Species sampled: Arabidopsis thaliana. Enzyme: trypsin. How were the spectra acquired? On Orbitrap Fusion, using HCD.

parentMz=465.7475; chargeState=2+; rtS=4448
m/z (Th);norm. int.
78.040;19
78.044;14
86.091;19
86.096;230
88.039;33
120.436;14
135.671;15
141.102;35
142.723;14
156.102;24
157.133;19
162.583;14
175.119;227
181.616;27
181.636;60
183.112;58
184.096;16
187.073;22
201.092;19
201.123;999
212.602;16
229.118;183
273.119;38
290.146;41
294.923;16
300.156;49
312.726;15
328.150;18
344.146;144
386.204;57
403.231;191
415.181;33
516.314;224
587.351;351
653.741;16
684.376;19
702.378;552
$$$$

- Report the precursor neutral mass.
  (m/z − 1.00728) × 2 = 929.480 Da.

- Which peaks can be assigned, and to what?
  {"201.12": "a2", "702.38": "y6", "587.35": "y5", "86.10": "immonium L/I", "175.12": "y1", "516.31": "y4", "403.23": "y3", "229.12": "b2", "344.15": "b3", "386.20": "y3-NH3", "300.16": "internal-LDA", "290.15": "y2", "273.12": "y2-NH3", "415.18": "b4", "88.04": "a1", "187.07": "internal-DA"}

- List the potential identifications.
  DLDAILDR
Estimated confidence: firm

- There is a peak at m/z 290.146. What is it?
  m/z 290.146 is labelled y2, which refers to the last 2 residues (DR), charge 1+.

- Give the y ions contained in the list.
  y1, y2, y3, y4, y5 and y6.

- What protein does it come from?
  CYP706A5 (At4g12310, A0A178UVW4), residues 257 to 264; the same sequence is also encoded elsewhere (other genes: 3).

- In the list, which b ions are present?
  b2, b3 and b4.